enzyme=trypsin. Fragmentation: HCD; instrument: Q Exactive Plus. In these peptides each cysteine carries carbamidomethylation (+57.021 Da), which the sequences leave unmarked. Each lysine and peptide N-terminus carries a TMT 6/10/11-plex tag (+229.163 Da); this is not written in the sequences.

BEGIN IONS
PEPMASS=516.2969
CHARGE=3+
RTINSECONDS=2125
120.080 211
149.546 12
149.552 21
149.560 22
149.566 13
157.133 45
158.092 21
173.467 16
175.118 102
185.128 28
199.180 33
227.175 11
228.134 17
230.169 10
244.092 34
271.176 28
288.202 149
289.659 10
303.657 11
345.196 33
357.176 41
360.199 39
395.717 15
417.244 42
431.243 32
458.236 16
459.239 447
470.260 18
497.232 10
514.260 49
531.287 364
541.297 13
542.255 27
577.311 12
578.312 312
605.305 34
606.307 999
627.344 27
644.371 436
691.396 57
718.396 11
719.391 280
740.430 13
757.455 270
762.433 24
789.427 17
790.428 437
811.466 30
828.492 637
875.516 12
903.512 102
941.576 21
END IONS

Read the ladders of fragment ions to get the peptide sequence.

The precursor's neutral mass is 1545.869 Da, given m/z 516.2969 and charge 3+.

y series, read from the C-terminus, starting from water plus a proton (19.018):
y1 175.118: +156.100 = R
y2 288.202: +113.084 = L/I
y3 417.244: +129.042 = E
y4 531.287: +114.043 = N
y5 644.371: +113.084 = L/I
y6 757.455: +113.084 = L/I
y7 828.492: +71.037 = A
y8 941.576: +113.084 = L/I
Remainder from the last y ion to MH+: 605.30 = a stretch of undetermined residues

The b ions, taken from the N-terminus, build up from a proton (1.007):
b1 345.196: +344.189 = D with the terminal +229.16
b2 459.239: +114.043 = N
b3 606.307: +147.068 = F
b4 719.391: +113.084 = L/I
b5 790.428: +71.037 = A
b6 903.512: +113.084 = L/I

The matched sequence, DNFIALLNELR, has a theoretical mass of 1545.872 Da. The steps do not tell L from I, so the letters chosen there are not shown by the ladders.

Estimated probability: 99%
Peaks accounted for:
m/z 606.307: b_3
m/z 828.492: y_7
m/z 459.239: b_2
m/z 790.428: b_5
m/z 644.371: y_5
m/z 531.287: y_4
m/z 578.312: a_3
m/z 719.391: b_4
m/z 757.455: y_6
m/z 120.080: imm. F
m/z 288.202: y_2
m/z 175.118: y_1
m/z 903.512: b_6
m/z 691.396: a_4
m/z 514.260: y_4-NH3
m/z 157.133: internal IA-CO
m/z 417.244: y_3
m/z 357.176: internal LNE
m/z 244.092: internal NE
m/z 345.196: b_1
m/z 199.180: internal LL-CO
m/z 431.243: a_2
m/z 811.466: y_7-NH3
m/z 185.128: internal IA
m/z 271.176: y_2-NH3
m/z 627.344: y_5-NH3
m/z 762.433: a_5
m/z 941.576: y_8
m/z 158.092: y_1-NH3
m/z 470.260: internal LLNE
m/z 228.134: internal LN
m/z 740.430: y_6-NH3
m/z 875.516: a_6
m/z 227.175: internal LL
m/z 230.169: cleaved tag